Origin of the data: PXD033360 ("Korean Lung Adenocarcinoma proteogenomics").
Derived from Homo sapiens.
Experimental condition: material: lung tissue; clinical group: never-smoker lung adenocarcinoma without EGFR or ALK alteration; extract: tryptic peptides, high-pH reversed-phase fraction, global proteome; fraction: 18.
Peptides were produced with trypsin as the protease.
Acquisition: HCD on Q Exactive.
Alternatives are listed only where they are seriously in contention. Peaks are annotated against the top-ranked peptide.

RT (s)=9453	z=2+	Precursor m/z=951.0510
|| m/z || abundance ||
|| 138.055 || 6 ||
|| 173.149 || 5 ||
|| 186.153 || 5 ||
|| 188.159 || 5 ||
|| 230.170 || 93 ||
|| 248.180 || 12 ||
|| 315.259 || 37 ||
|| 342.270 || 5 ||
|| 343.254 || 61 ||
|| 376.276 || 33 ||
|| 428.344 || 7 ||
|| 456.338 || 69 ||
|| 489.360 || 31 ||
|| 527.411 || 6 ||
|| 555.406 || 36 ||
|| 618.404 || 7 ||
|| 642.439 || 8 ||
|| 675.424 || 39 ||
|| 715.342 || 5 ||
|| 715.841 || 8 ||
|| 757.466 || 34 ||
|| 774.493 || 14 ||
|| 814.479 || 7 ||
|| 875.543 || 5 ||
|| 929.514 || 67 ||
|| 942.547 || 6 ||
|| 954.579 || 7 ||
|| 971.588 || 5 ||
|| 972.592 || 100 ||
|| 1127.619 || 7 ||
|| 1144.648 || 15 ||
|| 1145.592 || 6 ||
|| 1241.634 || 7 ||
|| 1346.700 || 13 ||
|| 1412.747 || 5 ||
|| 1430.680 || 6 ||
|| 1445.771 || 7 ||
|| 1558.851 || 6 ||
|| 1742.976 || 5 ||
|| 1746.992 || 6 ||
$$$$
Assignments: 972.59 = y7 | 230.17 = cleaved tag | 456.34 = b2 | 929.51 = b7 | 343.25 = b1 | 675.42 = y4 | 315.26 = a1 | 555.41 = b3 | 757.47 = b5 | 376.28 = y1 | 489.36 = y2 | 1144.65 = y9 | 774.49 = y5 | 1346.70 = y11 | 642.44 = b4 | 1445.77 = y12 | 618.40 = y3 | 954.58 = y7-H2O | 1127.62 = b9 | 814.48 = b6 | 428.34 = a2 | 942.55 = p-NH3++ | 1558.85 = y13 | 527.41 = a3 | 1412.75 = b12 | 875.54 = y6
Peptide matches:
1. [TMT6plex]-ILVSDGDPTVGELK[TMT6plex] (very strong, 99%)
PTMs: a TMT 6/10/11-plex tag on the N-terminus and a TMT 6/10/11-plex tag on K14; Chemical formula: C79[13C]8H147N17[15N]2O27; Calculated mass: 1900.0923 Da; Precursor mass error: -2.5 ppm; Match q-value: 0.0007; Order taken from the database: none